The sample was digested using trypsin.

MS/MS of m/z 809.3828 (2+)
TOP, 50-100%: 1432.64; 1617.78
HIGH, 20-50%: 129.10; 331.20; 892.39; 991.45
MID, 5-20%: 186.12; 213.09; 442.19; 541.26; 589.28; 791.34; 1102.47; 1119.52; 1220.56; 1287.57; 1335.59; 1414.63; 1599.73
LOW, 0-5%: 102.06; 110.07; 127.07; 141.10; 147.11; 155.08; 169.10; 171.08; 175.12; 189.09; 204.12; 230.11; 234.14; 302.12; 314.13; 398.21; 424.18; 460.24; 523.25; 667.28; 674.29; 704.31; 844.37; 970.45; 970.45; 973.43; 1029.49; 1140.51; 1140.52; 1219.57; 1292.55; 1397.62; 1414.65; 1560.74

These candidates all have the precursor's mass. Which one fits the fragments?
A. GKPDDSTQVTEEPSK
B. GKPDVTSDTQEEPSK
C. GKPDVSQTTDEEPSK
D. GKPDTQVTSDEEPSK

Candidate D: GKPDTQVTSDEEPSK.

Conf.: 99%
Matched peaks: imm E = 102.06 | y1-H2O = 129.10 | y1 = 147.11 | b2-NH3 = 169.10 | int. TS-H2O = 171.08 | b2 = 186.12 | int. TS = 189.09 | int. PD = 213.09 | int. TQ = 230.11 | y2 = 234.14 | int. PDT = 314.13 | y3 = 331.20 | y4 = 460.24 | int. PDTQV = 541.26 | y5 = 589.28 | y6 = 704.31 | y7 = 791.34 | y8 = 892.39 | y9 = 991.45 | b10 = 1029.49 | y10 = 1119.52 | b11-H2O = 1140.52 | y11 = 1220.56 | b12 = 1287.57 | y12 = 1335.59 | y13-H2O = 1414.63 | y13 = 1432.64 | y14 = 1560.74